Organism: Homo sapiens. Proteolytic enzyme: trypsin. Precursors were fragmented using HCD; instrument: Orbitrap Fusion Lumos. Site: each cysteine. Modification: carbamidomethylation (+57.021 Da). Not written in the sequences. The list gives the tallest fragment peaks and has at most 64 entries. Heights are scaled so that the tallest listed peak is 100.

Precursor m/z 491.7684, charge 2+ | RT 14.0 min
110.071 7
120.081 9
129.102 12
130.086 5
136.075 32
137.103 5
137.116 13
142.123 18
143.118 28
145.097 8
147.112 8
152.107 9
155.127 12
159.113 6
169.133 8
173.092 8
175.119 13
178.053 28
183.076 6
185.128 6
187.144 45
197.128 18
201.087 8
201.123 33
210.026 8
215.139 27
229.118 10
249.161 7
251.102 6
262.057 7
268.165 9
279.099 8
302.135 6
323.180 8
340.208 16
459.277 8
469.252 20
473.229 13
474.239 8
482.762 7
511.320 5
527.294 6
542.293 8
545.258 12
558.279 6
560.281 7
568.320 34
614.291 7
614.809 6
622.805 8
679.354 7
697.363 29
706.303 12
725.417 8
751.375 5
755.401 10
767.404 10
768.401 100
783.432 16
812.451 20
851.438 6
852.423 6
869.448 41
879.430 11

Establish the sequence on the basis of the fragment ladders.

Since the precursor at m/z 491.7684 has charge 2+, its neutral mass is 981.522 Da.

y series | from C-terminus | start H2O + H+ (19.018):
y1 155.127: +136.109 = K(+8.01)
y3 340.208: +185.081 = perhaps A + N, or G + Q (order unknown)
y4 469.252: +129.044 = E
y5 568.320: +99.068 = V
y6 697.363: +129.043 = E
y7 768.401: +71.038 = A
y8 869.448: +101.047 = T
Subtract the last y ion from the whole peptide (MH+): 113.08 = L/I

Sequence with mass gaps: LTAEVE<185.081>K(+8.01). L is written for L/I.

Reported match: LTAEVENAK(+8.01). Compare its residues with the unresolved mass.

Gap 185.081 -> NA (185.080)
The whole peptide comes to 981.522 Da, against 981.522 measured.

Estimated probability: 0.99
Ions assigned: y1 (155.127); y3 (340.208); y4 (469.252); y5 (568.320); y6 (697.363); y7 (768.401); y8 (869.448); b2 (215.139); y1-H2O (137.116); y3-NH3 (323.180); y6-H2O (679.354); y7-NH3 (751.375); y8-H2O (851.438); y8-NH3 (852.423); b2-H2O (197.128); b3-H2O (268.165); a2 (187.144); prec-H2O²⁺ (482.762); TA-CO internal (145.097); TA internal (173.092); AE-H2O internal (183.076); AE internal (201.087); EV-CO internal (201.123); EV internal (229.118); TAE internal (302.135)